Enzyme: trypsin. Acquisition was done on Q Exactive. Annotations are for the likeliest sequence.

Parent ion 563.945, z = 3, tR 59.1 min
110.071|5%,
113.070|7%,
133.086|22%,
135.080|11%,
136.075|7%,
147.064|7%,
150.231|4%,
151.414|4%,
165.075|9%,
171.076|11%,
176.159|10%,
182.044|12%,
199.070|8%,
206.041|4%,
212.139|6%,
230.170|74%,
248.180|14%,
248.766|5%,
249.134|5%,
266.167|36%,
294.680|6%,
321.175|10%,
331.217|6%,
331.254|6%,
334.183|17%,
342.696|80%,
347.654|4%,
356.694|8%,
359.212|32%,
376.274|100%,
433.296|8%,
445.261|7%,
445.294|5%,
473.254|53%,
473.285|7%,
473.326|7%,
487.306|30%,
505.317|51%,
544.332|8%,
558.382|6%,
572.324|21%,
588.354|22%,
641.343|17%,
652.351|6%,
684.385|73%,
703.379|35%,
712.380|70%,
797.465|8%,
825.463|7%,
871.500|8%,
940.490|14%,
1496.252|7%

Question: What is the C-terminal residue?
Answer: The residue is lysine (K).

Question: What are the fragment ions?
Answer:
m/z 376.274: y(1)
m/z 505.317: y(2)
m/z 652.351: y(3)
m/z 359.212: b(1)
m/z 473.254: b(2)
m/z 572.324: b(3)
m/z 487.306: y(2)-H2O
m/z 588.354: y(3)-CH4SO
m/z 703.379: y(4)-CH4SO
m/z 641.343: b(4)-H3PO4
m/z 712.380: b(5)-H3PO4
m/z 825.463: b(6)-H3PO4
m/z 940.490: b(7)-H3PO4
m/z 331.217: a(1)
m/z 445.261: a(2)
m/z 544.332: a(3)
m/z 230.170: whole tag

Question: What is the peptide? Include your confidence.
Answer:
- [TMT6plex]-ENVS[Phospho]ALDM[Oxidation]EK[TMT6plex] (confidence 99%)

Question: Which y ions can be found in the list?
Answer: y1, y2 and y3.

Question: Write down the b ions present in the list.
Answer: b1, b2 and b3.